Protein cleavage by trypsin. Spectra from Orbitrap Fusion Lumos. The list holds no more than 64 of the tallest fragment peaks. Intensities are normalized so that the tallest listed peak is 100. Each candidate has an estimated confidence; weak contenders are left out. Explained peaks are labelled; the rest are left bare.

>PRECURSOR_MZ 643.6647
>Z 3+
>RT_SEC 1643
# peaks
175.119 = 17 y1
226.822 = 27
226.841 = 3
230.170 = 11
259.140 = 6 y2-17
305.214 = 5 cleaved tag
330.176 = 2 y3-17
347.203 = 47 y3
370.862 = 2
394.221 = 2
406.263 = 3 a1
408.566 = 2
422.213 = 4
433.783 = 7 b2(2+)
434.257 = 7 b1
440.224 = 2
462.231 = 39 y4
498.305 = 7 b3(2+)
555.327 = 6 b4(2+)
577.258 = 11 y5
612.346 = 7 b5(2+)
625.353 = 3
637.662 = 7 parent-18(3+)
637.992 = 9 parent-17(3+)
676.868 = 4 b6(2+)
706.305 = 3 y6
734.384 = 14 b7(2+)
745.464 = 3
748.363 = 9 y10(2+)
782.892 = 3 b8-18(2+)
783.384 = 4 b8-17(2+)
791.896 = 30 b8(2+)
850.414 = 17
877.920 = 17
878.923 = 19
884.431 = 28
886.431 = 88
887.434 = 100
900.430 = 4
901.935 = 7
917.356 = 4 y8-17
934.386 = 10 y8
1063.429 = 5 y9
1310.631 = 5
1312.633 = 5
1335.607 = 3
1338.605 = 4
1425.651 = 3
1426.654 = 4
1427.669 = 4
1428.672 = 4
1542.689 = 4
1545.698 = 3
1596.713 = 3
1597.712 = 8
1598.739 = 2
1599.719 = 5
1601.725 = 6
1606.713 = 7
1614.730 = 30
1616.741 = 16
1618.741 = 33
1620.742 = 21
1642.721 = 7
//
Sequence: (+304.21)-EK(+304.21)ENNEDDATR
Certainty: 99%
Modifications: a TMTpro tag on the N-terminus and a TMTpro tag on K2
Formula: C66[13C]14H131N19[15N]4O31
Explained intensity: 34%
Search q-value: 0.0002
Neutral mass: 1927.972 Da
Stretches of unproven order: A9-T10